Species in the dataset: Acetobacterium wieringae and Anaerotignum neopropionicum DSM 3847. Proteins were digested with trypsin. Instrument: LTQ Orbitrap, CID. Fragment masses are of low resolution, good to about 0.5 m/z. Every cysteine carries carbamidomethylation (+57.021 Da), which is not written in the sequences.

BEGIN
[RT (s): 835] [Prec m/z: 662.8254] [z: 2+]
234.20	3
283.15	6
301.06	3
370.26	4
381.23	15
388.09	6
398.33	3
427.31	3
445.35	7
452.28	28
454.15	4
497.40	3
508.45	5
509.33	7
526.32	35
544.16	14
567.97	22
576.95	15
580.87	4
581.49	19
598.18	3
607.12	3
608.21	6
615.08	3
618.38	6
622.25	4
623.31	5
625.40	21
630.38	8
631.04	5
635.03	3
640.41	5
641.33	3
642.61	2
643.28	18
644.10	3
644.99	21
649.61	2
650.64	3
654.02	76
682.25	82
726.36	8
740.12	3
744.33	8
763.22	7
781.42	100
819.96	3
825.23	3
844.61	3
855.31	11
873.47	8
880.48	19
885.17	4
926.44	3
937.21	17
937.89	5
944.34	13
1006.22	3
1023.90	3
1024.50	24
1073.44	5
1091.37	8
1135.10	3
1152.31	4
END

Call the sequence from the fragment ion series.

The 2+ precursor at m/z 662.8254 corresponds to a neutral mass of 1323.636 Da.

The y ladder begins at 19.018 (water plus a proton) and is read from the C-terminus:
y2 234.20: +215.18 = a mass that would fit K/Q + S, or N + T
y3 381.23: +147.03 = tentatively F, or M(+15.99)
y4 452.28: +71.05 = A
y5 581.49: +129.21 = E
y6 682.25: +100.76 = T
y7 781.42: +99.17 = V
y8 880.48: +99.06 = V
y9 937.21: +56.73 = G
y10 1024.50: +87.29 = S
Remaining mass between the last y ion and MH+: 300.14 = a mass that would fit H + Y, or N + W

Stepping through the b ions from the N-terminus, beginning from a proton (1.007):
b? 301.06: +300.05 = a mass that would fit H + Y, or N + W
b? 388.09: +87.03 = S
b? 445.35: +57.26 = G
b? 544.16: +98.81 = V
b? 643.28: +99.12 = V
b? 744.33: +101.05 = T
b? 873.47: +129.14 = E
b? 944.34: +70.87 = A
b? 1091.37: +147.03 = tentatively F, or M(+15.99)
What is left from the last b ion to MH+ less water: 215.26 = a mass that would fit K/Q + S, or N + T

Together the steps give [300.05 Da]SGVVTEA[147.03 Da][215.18 Da], with each open stretch written as its mass.

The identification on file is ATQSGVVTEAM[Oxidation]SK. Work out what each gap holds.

ATQ accounts for the 300.05 gap (calc. 300.143).
M[Oxidation] accounts for the 147.03 gap (calc. 147.035).
SK accounts for the 215.18 gap (calc. 215.127).
Its calculated mass is 1323.634 Da, and the precursor gives 1323.636.

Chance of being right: 0.99
Labelled peaks: {"y2 +SK": 234.20, "y3 +M[Oxidation]": 381.23, "y4 +A": 452.28, "y5 +E": 581.49, "y6 +T": 682.25, "y7 +V": 781.42, "y8 +V": 880.48, "y9 +G": 937.21, "y10 +S": 1024.50, "y11++ +Q": 576.95, "b3 +ATQ": 301.06, "b4 +S": 388.09, "b5 +G": 445.35, "b6 +V": 544.16, "b7 +V": 643.28, "b8 +T": 744.33, "b9 +E": 873.47, "b10 +A": 944.34, "b11 +M[Oxidation]": 1091.37, "y11-H2O++": 567.97, "b3-H2O": 283.15, "b4-H2O": 370.26, "b5-H2O": 427.31, "b6-H2O": 526.32, "b7-H2O": 625.40, "b8-H2O": 726.36, "b9-H2O": 855.31, "b10-H2O": 926.44, "b11-H2O": 1073.44, "parent-H2O++": 654.02, "b7 M+1": 644.10}